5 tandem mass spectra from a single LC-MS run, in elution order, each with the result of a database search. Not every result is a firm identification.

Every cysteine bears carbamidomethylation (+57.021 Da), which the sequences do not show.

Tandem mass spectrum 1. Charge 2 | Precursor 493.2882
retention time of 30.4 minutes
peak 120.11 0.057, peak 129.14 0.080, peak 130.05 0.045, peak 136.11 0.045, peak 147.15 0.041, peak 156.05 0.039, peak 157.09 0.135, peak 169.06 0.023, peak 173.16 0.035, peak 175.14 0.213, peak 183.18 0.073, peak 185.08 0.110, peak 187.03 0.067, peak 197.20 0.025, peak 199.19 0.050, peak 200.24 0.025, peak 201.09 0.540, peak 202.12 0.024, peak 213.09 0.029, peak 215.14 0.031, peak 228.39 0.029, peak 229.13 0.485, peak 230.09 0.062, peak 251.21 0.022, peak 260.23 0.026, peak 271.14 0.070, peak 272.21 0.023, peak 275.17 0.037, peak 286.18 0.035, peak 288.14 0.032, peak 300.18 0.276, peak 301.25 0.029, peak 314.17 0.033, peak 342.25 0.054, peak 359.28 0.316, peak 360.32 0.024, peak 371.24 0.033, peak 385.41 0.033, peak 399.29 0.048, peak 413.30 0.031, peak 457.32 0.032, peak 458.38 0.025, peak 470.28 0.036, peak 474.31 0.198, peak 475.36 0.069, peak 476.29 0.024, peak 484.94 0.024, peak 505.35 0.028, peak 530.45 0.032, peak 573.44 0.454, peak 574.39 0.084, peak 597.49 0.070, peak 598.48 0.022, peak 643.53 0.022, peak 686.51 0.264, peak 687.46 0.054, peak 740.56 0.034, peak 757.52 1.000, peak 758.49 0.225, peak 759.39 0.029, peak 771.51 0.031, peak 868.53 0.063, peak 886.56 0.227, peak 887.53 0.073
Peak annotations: no assignments
ID: unassigned

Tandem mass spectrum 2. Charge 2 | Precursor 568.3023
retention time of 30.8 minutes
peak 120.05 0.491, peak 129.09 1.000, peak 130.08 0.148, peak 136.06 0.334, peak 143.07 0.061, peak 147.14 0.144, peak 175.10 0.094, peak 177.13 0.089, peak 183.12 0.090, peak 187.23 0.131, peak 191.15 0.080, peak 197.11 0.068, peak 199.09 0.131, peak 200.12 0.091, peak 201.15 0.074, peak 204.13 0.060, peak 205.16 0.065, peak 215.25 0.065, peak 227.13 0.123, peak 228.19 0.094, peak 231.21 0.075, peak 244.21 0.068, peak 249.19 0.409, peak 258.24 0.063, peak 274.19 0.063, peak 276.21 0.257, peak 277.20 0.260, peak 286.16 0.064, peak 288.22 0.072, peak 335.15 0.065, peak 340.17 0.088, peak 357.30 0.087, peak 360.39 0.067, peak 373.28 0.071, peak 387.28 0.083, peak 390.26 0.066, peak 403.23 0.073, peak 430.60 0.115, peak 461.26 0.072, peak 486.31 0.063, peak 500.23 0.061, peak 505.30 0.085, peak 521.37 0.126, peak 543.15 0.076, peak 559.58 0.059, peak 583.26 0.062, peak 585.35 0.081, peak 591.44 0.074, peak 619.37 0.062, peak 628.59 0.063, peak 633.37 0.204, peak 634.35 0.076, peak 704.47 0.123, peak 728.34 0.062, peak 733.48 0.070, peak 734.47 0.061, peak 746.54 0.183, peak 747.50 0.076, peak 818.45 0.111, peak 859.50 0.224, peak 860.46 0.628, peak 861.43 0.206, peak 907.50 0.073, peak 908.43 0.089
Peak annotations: 147.14 [y1+ +K], 335.15 [y3+ +GM], 521.37 [y4+ +W], 860.46 [y7+ +PEL], 276.21 [b2+ +FK], 373.28 [b3+ +P], 129.09 [y1-H2O+], 258.24 [b2-H2O+], 861.43 [y7+ isotope]
ID: FKPELWGMK (confidence 0.90)

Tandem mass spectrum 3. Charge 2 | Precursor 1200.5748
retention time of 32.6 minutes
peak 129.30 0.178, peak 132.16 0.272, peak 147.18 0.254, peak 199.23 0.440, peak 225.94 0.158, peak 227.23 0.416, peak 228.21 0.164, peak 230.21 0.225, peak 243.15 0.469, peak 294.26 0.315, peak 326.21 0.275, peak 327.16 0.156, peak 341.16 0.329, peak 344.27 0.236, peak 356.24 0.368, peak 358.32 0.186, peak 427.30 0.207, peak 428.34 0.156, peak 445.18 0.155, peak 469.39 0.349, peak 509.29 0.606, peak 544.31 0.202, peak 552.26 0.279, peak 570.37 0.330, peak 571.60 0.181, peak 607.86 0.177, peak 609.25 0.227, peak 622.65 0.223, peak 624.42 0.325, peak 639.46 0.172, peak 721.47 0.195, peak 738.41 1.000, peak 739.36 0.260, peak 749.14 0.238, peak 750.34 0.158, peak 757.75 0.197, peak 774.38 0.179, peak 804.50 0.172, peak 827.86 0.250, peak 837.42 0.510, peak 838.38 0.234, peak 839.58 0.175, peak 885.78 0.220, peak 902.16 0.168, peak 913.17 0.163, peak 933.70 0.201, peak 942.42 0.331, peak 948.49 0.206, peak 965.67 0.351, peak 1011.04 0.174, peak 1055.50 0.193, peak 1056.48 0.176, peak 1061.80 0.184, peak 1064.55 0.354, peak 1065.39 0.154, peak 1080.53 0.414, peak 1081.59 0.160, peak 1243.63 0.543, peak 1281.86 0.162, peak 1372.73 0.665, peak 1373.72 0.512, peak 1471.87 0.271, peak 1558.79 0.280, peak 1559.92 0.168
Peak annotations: no assignments
ID: not identified

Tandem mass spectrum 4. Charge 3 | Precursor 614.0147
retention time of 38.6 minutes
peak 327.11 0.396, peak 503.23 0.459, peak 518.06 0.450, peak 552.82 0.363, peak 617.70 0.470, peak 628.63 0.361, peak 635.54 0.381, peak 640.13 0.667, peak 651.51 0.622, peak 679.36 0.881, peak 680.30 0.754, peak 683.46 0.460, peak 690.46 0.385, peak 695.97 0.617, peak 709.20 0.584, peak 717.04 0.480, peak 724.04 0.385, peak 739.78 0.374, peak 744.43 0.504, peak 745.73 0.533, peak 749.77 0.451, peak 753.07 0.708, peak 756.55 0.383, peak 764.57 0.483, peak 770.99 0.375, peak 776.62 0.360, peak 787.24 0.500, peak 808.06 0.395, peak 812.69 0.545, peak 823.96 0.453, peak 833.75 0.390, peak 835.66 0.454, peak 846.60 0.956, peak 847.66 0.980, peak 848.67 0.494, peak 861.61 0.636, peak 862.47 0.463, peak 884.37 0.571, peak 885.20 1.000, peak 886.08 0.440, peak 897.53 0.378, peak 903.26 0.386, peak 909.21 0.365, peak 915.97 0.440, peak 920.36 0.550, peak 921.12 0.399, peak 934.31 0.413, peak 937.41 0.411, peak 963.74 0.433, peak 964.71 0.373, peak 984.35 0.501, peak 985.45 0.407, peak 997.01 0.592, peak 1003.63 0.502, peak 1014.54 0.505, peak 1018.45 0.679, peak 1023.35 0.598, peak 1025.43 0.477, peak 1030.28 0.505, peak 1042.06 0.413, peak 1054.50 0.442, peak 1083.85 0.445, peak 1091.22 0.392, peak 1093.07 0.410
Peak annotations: no assignments
ID: no reliable match

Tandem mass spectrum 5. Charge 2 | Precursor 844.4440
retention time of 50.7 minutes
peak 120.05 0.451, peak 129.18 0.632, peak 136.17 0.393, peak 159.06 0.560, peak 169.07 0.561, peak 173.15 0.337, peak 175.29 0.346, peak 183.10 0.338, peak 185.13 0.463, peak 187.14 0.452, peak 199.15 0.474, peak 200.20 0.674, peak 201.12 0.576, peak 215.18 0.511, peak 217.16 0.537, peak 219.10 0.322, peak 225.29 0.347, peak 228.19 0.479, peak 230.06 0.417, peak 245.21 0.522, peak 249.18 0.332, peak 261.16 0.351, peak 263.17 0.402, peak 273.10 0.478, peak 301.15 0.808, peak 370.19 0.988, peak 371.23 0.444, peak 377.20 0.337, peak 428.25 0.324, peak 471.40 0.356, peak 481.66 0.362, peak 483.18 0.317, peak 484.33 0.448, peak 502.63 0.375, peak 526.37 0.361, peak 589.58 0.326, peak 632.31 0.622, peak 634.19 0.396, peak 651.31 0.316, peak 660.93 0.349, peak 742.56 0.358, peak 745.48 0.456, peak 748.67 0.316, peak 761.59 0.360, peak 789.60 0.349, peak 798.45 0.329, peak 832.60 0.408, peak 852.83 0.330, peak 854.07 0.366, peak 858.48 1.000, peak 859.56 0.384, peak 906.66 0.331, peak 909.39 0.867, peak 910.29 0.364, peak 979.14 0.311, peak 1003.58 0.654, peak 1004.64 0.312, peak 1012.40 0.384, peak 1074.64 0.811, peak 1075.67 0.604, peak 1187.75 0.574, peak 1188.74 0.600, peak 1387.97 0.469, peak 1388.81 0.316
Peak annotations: 175.29 [y1+ +R], 761.59 [y6+], 858.48 [y7+ +P], 1074.64 [y9+ +SE], 1187.75 [y10+ +L], 1387.97 [y12+ +SI], 301.15 [b2+ +NW], 370.19 [b3-H2O+], 484.33 [b4-NH3+], 273.10 [a2+], 159.06 [imm. W], 859.56 [y7+ isotope], 1075.67 [y9+ isotope], 1388.81 [y12+ isotope]
ID: NWSILSEPIQTIMR (confidence 0.90)

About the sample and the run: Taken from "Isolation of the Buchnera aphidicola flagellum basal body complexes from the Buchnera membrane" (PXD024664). Sample from Buchnera aphidicola str. APS (Acyrthosiphon pisum). Conditions of this sample: strain: APS (symbiont of Acyrthosiphon pisum); material: Buchnera cells isolated from pea aphids; host: Acyrthosiphon pisum line LSR1, 4th instar. Digestion enzyme: trypsin. MS/MS acquired on Orbitrap Fusion. Fragment tolerance: 0.5 m/z.